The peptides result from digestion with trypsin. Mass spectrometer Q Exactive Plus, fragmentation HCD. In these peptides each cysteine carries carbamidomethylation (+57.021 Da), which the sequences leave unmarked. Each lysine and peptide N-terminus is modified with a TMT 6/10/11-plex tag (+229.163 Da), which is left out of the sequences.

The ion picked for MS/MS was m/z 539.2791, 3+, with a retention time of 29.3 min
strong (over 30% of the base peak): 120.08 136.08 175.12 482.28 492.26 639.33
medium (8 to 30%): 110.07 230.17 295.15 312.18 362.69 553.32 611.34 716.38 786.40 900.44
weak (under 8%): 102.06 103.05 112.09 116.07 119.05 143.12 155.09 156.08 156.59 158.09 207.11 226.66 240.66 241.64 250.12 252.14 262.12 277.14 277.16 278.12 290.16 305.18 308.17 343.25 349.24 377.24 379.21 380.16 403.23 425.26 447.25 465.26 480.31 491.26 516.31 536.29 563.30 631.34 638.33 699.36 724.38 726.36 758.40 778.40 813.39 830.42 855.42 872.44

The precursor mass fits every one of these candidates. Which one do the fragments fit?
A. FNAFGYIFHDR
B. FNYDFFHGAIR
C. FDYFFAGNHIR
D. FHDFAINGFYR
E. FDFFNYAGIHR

Best fit: E
Ion types: b and y; matched: 2 for A, 4 for B, 4 for C, 2 for D and 15 for E.

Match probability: 99%
Marked peaks: 110.07 is Imm-H, 112.09 is Imm-R-NH3, 120.08 is Imm-F, 136.08 is Imm-Y, 156.59 is y2²⁺, 158.09 is y1-NH3, 175.12 is y1, 230.17 is whole tag, 241.64 is y4²⁺, 262.12 is int FN, 277.16 is y5²⁺, 295.15 is y2-NH3, 308.17 is int GIH, 312.18 is y2, 349.24 is a1, 377.24 is b1, 379.21 is int AGIH, 425.26 is y3, 465.26 is y4-NH3, 482.28 is y4, 492.26 is b2, 536.29 is y5-NH3, 553.32 is y5, 611.34 is a3, 639.33 is b3, 699.36 is y6-NH3, 716.38 is y6, 758.40 is a4, 786.40 is b4, 813.39 is y7-NH3, 830.42 is y7, 872.44 is a5, 900.44 is b5